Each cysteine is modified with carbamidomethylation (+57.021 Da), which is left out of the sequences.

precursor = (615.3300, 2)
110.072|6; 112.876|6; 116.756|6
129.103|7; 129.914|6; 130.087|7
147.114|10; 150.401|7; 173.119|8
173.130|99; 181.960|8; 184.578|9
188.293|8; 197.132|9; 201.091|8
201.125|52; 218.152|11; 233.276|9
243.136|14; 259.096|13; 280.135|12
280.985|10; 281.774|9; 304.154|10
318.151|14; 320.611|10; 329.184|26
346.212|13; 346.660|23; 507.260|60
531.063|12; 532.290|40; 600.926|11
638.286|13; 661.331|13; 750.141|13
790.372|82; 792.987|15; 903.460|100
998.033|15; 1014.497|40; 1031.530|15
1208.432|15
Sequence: [Acetyl]-RQLEEEGKAK (confidence 85%)
Monoisotopic mass: 1228.6412 Da
Precursor error: +3.5 ppm
Bonds covered: 4 of 9
Taxon: Homo sapiens
Precursor neutral mass: 1228.645 Da
Residues whose order the peaks leave open: L3-K8
Matched peaks:
147.11,y1
218.15,y2
903.46,y8
1031.53,y9
129.10,y1-H2O
130.09,y1-NH3
201.13,y2-NH3
1014.50,y9-NH3
507.26,y9-H2O^2+

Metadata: Species sampled: Homo sapiens. Proteins were proteolysed with trypsin. Fragment ions were generated by HCD.